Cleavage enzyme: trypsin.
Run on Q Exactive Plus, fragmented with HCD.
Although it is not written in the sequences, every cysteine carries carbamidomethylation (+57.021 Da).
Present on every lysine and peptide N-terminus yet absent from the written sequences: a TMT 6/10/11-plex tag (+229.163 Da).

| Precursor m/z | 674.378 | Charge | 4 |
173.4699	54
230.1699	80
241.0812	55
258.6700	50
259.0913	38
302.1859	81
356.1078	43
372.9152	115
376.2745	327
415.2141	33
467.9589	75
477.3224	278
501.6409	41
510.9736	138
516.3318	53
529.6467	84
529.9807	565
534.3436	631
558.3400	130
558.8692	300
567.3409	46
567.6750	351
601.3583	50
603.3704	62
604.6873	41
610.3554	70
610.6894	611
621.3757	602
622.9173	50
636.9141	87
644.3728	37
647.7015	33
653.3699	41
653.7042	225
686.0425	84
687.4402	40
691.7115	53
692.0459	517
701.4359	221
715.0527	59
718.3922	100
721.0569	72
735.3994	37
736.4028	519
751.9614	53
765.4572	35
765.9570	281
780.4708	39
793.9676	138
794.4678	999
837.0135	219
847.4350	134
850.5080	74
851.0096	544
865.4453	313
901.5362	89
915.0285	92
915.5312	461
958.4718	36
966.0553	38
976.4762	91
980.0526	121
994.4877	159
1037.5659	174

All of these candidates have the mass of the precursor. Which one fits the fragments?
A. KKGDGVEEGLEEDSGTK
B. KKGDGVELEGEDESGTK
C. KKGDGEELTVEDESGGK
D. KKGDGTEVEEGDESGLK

Selected: A, KKGDGVEEGLEEDSGTK. Matches among the b and y ions: 25 for A, 18 for B, 3 for C and 5 for D.

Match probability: 0.99
Assigned peaks: cleaved tag = 230.1699, int(EE-H2O) = 241.0812, y3-H2O^2+ = 258.6700, int(EE) = 259.0913, y4-H2O^2+ = 302.1859, b4^3+ = 372.9152, y1 = 376.2745, b7^3+ = 467.9589, y2 = 477.3224, b8^3+ = 510.9736, y3-H2O = 516.3318, b9^3+ = 529.9807, y3 = 534.3436, b4^2+ = 558.8692, b10^3+ = 567.6750, y4-H2O = 603.3704, b11^3+ = 610.6894, y4 = 621.3757, b6^2+ = 636.9141, b12^3+ = 653.7042, b13^3+ = 692.0459, b7^2+ = 701.4359, y5-H2O = 718.3922, b14^3+ = 721.0569, y5 = 736.4028, b8^2+ = 765.9570, b9^2+ = 794.4678, y6-H2O = 847.4350, b10^2+ = 851.0096, y6 = 865.4453, b11^2+ = 915.5312, y7-H2O = 976.4762, b12^2+ = 980.0526, y7 = 994.4877, b13^2+ = 1037.5659